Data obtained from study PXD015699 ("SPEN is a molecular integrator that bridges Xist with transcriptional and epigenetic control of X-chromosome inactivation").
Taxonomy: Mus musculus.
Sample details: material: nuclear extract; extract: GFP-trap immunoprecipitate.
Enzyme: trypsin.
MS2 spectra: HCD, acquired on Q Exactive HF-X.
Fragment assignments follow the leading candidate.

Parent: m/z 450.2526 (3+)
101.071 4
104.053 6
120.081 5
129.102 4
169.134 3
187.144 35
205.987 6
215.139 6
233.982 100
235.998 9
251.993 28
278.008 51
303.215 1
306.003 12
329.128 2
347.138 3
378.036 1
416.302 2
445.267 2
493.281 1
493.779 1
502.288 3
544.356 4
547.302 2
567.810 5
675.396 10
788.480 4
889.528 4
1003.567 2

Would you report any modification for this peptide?
No reportable modification.

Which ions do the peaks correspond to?
* 101.071 = imm(Q)
* 104.053 = imm(M)
* 129.102 = y1-18
* 187.144 = a2
* 215.139 = b2
* 303.215 = y2
* 329.128 = internal-MNT-18
* 347.138 = internal-MNT
* 416.302 = y3
* 445.267 = y7(2+)
* 493.281 = y8-18(2+)
* 493.779 = y8-17(2+)
* 502.288 = y8(2+)
* 544.356 = y4
* 567.810 = y9(2+)
* 675.396 = y5
* 788.480 = y6
* 889.528 = y7
* 1003.567 = y8

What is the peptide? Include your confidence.
TLMNTIMQLRK
Confidence: confident, 99%

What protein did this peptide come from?
SWI/SNF-related matrix-associated actin-dependent regulator of chromatin subfamily A member 2 (Smarca2, Q6DIC0), residues 1009 to 1019; it is shared, with other genes numbering 1.

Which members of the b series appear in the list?
b2.

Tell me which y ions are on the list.
y2, y3, y4, y5, y6, y7, y8 and y9.

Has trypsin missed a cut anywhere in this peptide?
Yes, 1: after R10.